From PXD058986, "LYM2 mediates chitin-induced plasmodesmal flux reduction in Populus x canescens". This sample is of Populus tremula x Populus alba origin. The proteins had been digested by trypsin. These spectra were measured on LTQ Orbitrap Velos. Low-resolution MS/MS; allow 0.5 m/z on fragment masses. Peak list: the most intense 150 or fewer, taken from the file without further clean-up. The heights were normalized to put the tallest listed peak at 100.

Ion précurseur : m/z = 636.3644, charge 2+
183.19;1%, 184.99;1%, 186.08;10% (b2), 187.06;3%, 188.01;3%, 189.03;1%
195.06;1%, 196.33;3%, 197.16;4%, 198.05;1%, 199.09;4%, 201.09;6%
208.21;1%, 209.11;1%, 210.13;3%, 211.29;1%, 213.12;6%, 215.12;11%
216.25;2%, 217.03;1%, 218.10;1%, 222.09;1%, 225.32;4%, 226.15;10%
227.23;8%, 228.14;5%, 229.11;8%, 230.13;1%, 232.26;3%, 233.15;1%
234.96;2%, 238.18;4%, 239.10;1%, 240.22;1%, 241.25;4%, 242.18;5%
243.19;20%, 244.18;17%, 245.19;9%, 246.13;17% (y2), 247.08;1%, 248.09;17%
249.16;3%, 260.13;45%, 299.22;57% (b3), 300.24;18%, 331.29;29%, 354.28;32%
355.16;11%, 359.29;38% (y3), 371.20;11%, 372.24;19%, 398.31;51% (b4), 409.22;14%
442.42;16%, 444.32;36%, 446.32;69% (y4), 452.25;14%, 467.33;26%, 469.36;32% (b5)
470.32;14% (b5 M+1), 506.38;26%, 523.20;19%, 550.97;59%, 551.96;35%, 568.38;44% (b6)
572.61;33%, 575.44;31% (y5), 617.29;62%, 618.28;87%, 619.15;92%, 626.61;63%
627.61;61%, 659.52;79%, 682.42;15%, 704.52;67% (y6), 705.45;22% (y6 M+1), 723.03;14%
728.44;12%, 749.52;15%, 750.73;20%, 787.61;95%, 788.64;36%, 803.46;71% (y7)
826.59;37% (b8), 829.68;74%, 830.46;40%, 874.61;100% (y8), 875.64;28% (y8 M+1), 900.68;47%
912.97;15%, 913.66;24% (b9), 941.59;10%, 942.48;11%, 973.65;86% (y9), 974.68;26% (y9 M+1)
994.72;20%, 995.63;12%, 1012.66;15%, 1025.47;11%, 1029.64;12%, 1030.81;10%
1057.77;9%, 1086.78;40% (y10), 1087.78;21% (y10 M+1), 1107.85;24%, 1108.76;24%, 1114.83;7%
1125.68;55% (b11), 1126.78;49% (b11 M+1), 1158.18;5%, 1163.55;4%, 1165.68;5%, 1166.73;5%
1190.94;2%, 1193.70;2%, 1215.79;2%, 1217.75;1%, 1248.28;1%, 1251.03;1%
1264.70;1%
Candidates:
1. (cam)-GAIVAVEESIVK: 75%
2. something unlisted: 25%